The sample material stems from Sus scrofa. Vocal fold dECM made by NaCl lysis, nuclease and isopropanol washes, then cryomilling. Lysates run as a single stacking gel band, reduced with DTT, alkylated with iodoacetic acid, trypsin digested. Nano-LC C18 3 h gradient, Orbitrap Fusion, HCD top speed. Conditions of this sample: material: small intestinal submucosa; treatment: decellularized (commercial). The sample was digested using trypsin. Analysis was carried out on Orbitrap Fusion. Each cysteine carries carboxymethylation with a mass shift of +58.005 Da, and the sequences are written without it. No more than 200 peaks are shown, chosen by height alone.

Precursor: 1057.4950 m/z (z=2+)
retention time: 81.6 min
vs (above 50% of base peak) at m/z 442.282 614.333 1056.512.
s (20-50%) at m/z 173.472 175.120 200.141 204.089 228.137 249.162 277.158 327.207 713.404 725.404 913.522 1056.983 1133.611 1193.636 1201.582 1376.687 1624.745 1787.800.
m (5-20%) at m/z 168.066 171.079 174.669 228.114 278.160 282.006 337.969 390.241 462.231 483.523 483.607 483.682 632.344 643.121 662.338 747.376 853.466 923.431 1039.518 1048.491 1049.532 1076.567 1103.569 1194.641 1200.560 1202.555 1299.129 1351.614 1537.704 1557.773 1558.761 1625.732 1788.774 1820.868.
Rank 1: NIVYSCNEGYSLVGDPVAR
Assignment confidence: secure
Formula: C91H140N24O32S | Precursor mass error: -1.5 ppm | Bond coverage: 12 of 18
Peak annotations: 175.120 y1, 200.141 a2, 228.137 b2, 327.207 b3, 442.282 y4, 614.333 y6, 713.404 y7, 913.522 y9, 1048.491 prec-18^2+, 1076.567 y10, 1133.611 y11, 1376.687 y13, 1537.704 y14, 1624.745 y15, 1787.800 y16